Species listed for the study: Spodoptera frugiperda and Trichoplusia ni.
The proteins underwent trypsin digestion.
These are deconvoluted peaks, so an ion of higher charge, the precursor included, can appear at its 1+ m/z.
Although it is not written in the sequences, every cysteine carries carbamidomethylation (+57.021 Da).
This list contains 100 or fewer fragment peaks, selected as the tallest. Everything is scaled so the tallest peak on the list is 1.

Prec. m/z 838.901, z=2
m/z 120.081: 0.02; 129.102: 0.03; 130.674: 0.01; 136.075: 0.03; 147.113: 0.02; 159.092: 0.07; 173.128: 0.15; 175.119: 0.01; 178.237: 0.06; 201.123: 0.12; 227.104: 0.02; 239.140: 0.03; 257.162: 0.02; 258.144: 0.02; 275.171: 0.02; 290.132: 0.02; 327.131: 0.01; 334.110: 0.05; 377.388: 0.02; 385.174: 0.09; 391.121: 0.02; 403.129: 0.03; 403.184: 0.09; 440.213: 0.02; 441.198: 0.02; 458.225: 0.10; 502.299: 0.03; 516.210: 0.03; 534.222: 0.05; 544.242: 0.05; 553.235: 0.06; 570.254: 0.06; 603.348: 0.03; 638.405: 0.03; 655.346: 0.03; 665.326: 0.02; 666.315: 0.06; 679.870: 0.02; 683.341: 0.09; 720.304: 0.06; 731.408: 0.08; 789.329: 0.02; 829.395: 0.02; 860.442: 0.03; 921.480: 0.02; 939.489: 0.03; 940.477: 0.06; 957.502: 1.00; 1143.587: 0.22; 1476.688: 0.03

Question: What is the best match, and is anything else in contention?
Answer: SLSDMWPEGATNIQK (99%)

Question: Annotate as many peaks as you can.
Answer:
y1	147.113
y2	275.171
y4	502.299
y5	603.348
y7	731.408
y8	860.442
y9	957.502
y10	1143.587
y13	1476.688
b2	201.123
b4	403.184
b5	534.222
b6	720.304
y1-H2O	129.102
y2-H2O	257.162
y2-NH3	258.144
y9-H2O	939.489
y9-NH3	940.477
b4-H2O	385.174
b5-H2O	516.210
a2	173.128
PE internal	227.104
SDM internal	334.110
PEGATN internal	570.254
immonium W	159.092

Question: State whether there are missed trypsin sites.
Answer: Zero.

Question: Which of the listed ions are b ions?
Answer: b2, b4, b5 and b6.

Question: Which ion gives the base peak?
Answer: Peak at m/z 957.502, assigned y9: the last 9 residues (PEGATNIQK), charge 1+.

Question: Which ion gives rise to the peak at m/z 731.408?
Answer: Identity of m/z 731.408: y7 - the last 7 residues (GATNIQK), charge 1+.